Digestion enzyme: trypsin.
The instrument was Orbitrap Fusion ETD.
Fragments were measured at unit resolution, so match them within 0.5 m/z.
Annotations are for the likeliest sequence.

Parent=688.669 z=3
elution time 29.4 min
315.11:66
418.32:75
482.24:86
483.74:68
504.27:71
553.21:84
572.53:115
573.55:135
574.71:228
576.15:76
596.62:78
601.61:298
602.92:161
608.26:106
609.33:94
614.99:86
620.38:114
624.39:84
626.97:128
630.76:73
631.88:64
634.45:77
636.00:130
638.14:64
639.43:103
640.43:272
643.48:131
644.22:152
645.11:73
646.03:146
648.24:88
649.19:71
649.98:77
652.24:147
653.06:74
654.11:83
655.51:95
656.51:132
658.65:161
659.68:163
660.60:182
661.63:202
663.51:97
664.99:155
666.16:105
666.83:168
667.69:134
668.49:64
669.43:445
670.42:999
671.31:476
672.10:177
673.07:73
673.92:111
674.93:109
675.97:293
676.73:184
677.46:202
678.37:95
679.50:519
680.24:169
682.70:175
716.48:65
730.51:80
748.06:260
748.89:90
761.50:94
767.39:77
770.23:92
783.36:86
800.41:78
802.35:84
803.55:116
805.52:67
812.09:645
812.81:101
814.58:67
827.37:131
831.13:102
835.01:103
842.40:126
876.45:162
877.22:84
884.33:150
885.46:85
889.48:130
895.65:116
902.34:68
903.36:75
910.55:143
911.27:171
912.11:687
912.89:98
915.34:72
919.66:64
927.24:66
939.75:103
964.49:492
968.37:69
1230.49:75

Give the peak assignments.
  418.32 y7²⁺
  576.15 y10²⁺ +AMN
  748.06 y13²⁺ +SQQ
  783.36 y14²⁺ +A
  812.09 y15²⁺ +G
  876.45 y16²⁺ +E
  912.11 y17²⁺ +A
  968.37 y18²⁺ +L
  482.24 b5-NH3
  553.21 b6-NH3
  767.39 b8-H2O
  483.74 b10-H2O²⁺

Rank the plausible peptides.
QLAEGASQQAMNAQEGFKR
Estimated confidence: high, 99%
Next best: nothing close

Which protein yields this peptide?
Laminin subunit beta-3 (Lamb3, Q61087), residues 1058 to 1076.

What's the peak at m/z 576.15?
The identity of the m/z 576.15 peak is y10²⁺: the last 10 residues (AMNAQEGFKR), charge 2+.

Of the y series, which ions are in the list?
y7, y10, y13, y14, y15, y16, y17 and y18.